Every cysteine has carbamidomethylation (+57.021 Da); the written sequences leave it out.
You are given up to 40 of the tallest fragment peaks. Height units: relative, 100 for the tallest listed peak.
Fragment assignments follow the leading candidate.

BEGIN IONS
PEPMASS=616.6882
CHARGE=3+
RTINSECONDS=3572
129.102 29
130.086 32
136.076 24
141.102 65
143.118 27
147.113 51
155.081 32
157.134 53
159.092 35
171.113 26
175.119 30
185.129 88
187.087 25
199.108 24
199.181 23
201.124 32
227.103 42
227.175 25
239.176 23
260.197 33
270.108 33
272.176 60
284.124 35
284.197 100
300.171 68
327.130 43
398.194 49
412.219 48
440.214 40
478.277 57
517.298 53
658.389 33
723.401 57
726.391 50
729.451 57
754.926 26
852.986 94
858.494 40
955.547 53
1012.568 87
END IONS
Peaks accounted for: 129.102 (y1-H2O); 130.086 (y1-NH3); 143.118 (int. AV-CO); 147.113 (y1); 155.081 (int. PG); 157.134 (a2); 171.113 (int. AV); 185.129 (b2); 199.108 (int. PE-CO); 227.103 (int. PE); 270.108 (int. PGD); 284.124 (int. GPE); 284.197 (b3); 300.171 (y6-NH3²⁺); 327.130 (int. PGDG); 440.214 (int. PGDGI); 478.277 (y9²⁺); 517.298 (y5); 723.401 (b8); 726.391 (y15²⁺); 729.451 (y7); 858.494 (y8); 955.547 (y9); 1012.568 (y10)
Proposed sequence: IAVLPGDGIGPEIVAEAVK
Chance of being right: 0.99
Chemical formula: C84H142N20O26
Calculated monoisotopic mass: 1847.0404 Da
Error: +1.3 ppm
Share of listed intensity explained: 65%
Bonds covered: 10 of 18
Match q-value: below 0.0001
Order taken from the database: I1-A2, P5-G8, I13-V14, A15-V18

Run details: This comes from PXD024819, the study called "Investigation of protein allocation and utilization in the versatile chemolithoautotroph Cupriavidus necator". The biological source of the sample is Cupriavidus necator H16. Digestion: trypsin. Peptides were fragmented with HCD and the spectra were recorded on Q Exactive HF.